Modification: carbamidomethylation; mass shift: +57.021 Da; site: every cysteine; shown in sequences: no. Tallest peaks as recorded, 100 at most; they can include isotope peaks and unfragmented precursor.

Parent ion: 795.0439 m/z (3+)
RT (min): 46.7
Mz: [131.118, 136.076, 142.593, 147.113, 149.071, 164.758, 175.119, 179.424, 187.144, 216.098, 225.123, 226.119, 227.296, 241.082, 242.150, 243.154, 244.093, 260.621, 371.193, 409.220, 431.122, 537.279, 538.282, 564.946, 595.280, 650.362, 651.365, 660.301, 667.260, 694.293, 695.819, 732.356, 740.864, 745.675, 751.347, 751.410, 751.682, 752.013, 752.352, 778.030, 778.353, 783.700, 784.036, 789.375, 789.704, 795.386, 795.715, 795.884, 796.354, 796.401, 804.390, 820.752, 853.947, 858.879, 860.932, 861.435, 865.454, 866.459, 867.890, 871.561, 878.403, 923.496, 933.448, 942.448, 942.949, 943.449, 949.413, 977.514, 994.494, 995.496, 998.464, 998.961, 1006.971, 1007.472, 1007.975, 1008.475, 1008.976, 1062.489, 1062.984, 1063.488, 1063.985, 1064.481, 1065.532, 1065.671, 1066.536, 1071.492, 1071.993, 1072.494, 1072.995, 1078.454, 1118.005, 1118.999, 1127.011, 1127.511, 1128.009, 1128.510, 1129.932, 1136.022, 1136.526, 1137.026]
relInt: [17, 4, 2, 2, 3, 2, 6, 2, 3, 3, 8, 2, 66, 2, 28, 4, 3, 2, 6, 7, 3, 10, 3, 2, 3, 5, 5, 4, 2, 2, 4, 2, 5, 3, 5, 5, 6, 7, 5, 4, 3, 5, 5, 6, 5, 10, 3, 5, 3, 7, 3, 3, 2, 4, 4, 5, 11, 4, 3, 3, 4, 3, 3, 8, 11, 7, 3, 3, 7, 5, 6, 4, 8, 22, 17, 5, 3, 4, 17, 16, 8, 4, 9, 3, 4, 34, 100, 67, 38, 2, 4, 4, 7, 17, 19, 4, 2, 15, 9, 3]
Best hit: LQEEM(diox)LQREEAENTLQSFR, 90%
Elemental formula: C98H159N29O38S; Calculated mass: 2382.1122 Da; Explained intensity: 38%; Cleavages seen: 14 of 18; Source protein: Vimentin (VIM, P08670); Position in protein: 189-207; Measured neutral mass: 2382.110 Da; Order not shown by the fragments: L1-Q2, Q7-E9, S17-F18
Matched peaks:
- 1071.492: y17^2+
- 242.150: b2
- 1128.009: y18-NH3^2+ 2nd isotope
- 1127.511: y18-NH3^2+ isotope
- 1062.984: y17-NH3^2+
- 1063.488: y17-NH3^2+ isotope
- 942.949: y15^2+ isotope
- 865.454: y7
- 537.279: y4
- 1065.532: y9
- 1006.971: y16^2+
- 225.123: b2-NH3
- 1063.985: y17-NH3^2+ 2nd isotope
- 942.448: y15^2+
- 409.220: y3
- 994.494: y8
- 943.449: y15^2+ 2nd isotope
- 1127.011: y18-NH3^2+
- 175.119: y1
- 789.375: p-NH3^3+
- 371.193: b3
- 998.464: y16-NH3^2+
- 995.496: y8 isotope
- 789.704: p-NH3^3+ isotope
- 751.410: y6
- 861.435: y14^2+ isotope
- 650.362: y5
- 866.459: y7 isotope
- 1062.489: y17-H2O^2+
- 1064.481: y17-NH3^2+ 3rd isotope
- 243.154: b2 isotope
- 1066.536: y9 isotope
- 860.932: y14^2+
- 858.879: b14-NH3^2+
- 1128.510: y18-NH3^2+ 3rd isotope
- 998.961: y16-NH3^2+ isotope
- 538.282: y4 isotope
- 804.390: y13^2+
- 595.280: b9^2+
- 933.448: y15-H2O^2+

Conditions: The sample was taken from Homo sapiens. The proteins were cleaved with trypsin. Spectra from Orbitrap Exploris 480, fragmentation method HCD.